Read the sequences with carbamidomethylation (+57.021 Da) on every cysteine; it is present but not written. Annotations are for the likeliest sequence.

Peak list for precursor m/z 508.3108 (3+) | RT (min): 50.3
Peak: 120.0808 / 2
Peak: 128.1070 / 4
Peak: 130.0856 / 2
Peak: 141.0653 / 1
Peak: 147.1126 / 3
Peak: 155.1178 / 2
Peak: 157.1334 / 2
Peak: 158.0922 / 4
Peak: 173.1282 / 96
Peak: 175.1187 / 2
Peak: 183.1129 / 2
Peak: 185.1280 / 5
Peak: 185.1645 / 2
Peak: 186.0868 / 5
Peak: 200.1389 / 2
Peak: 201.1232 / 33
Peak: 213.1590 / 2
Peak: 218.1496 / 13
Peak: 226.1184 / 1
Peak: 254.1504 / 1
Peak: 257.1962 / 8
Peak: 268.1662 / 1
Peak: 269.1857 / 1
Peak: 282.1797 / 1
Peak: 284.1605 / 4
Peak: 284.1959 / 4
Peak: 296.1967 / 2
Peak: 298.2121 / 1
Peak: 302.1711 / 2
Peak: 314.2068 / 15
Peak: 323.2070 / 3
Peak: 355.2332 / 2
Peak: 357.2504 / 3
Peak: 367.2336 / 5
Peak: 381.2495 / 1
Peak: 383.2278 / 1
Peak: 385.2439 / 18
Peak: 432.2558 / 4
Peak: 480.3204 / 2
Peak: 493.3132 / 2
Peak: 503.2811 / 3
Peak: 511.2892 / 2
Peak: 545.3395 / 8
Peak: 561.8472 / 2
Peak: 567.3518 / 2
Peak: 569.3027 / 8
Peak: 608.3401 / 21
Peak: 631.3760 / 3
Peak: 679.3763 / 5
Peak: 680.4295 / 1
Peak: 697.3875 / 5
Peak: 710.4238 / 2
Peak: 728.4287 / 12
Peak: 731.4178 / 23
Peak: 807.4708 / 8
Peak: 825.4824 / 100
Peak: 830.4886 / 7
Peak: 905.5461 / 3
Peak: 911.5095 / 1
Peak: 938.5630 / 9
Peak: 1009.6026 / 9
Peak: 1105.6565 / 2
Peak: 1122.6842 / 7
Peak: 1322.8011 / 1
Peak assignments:
147.1126,y1
218.1496,y2
503.2811,y5
631.3760,y6
728.4287,y7
825.4824,y8
938.5630,y9
1009.6026,y10
1122.6842,y11
561.8472,y11++
1322.8011,y13
201.1232,b2
302.1711,b3
130.0856,y1-NH3
200.1389,y2-H2O
710.4238,y7-H2O
807.4708,y8-H2O
1105.6565,y11-NH3
183.1129,b2-H2O
284.1605,b3-H2O
383.2278,b4-H2O
567.3518,b6-H2O
680.4295,b7-H2O
173.1282,a2
157.1334,int(LA-CO)
185.1280,int(LA)
185.1645,int(VL-CO)
213.1590,int(VL)
282.1797,int(AIP)
284.1959,int(VLA)
296.1967,int(TVL-H2O)
298.2121,int(LAI)
314.2068,int(TVL)
323.2070,int(PPK)
385.2439,int(TVLA)
493.3132,int(PPKGL)
511.2892,int(PKGLD)
608.3401,int(PPKGLD)
Peptide: TVTVLAIPPKGLDAK - very high
Formula: C70H123N17O20
Calculated monoisotopic mass: 1521.9130 Da
Error: -1.6 ppm
Intensity explained: 78%
Bonds covered: 11 of 14
Source protein: Minor extracellular protease vpr (SMACR_06677, A0A8S8ZWB8)
Precursor neutral mass: 1521.911 Da
Order not fixed by the main ion series: T1-V2, G11-D13
Likely also present: NAVWIISGR (2+), giving y1 175.1187, b2 186.0868, y4 432.2558, y5 545.3395, y6 731.4178, y7 830.4886

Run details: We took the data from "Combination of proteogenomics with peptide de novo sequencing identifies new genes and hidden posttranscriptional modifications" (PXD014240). The biological material was derived from Sordaria macrospora. The sample: strain: R19027 (wild type); genotype: wild type; genome: PRJNA391581; material: mycelium; time: 7 days; medium: BMM liquid medium; method: trypsin digestion, pH 8. The digest was prepared with trypsin.